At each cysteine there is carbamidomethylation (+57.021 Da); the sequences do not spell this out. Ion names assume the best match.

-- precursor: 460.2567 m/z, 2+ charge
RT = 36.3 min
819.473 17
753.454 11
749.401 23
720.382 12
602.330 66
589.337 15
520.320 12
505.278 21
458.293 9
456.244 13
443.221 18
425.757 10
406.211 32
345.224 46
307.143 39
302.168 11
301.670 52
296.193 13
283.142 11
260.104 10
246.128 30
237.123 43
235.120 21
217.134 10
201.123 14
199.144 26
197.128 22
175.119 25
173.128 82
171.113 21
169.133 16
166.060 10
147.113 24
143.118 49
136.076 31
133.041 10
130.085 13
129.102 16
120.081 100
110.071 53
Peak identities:
  120.081 F immonium
  129.102 y1-H2O
  130.085 y1-NH3
  133.041 C(cam) immonium
  143.118 a2
  147.113 y1
  169.133 internal PV-CO
  171.113 b2
  197.128 internal PV
  199.144 internal VV
  260.104 internal VC
  301.670 y5 2+
  307.143 y2
  406.211 y3
  505.278 y4
  602.330 y5
  749.401 y6
Leading candidate: GIFPVVCK
Posterior probability: 99%
Also possible: none
Modifications: only the fixed ones; Molecular formula: C43H70N10O10S; Calculated mass: 918.4997 Da; Matched intensity: 51%; Bonds covered: 6 of 7; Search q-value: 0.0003; Measured neutral mass: 918.499 Da

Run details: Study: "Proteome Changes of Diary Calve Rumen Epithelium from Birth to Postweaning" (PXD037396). Sample origin: Bos taurus. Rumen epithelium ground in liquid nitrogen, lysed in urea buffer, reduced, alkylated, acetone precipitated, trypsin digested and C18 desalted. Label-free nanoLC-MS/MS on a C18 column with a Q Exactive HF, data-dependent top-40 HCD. Cleavage enzyme: trypsin. Instrument: Q Exactive HF, HCD.